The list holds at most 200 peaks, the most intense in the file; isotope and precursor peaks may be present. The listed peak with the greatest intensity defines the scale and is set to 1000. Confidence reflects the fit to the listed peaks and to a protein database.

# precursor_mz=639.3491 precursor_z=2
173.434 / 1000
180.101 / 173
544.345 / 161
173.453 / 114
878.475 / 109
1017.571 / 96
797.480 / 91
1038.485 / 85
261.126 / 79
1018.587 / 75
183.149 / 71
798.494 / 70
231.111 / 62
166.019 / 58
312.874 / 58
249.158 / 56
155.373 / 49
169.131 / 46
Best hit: IM(ox)GYGPVPATKK - 90%
Modifications: oxidation on M2
Formula: C58H96N14O16S
Error: -1.0 ppm
Matched intensity: 17%
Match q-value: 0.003
Measured neutral mass: 1276.684 Da
Residues whose order the peaks leave open: I1-M2, G3-Y4, G5-V7, P8-K12
Assigned peaks: 544.35 y5 | 797.48 y8 | 1017.57 y10 | 261.13 b2

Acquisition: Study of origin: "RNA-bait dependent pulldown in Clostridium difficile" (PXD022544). The sample originates from Clostridioides difficile 630. Sample details: strain: 630; material: cell lysate; extract: RNA-bait pull-down eluate (streptavidin beads). The digest was prepared with trypsin. Spectra were recorded on Orbitrap Fusion using HCD fragmentation.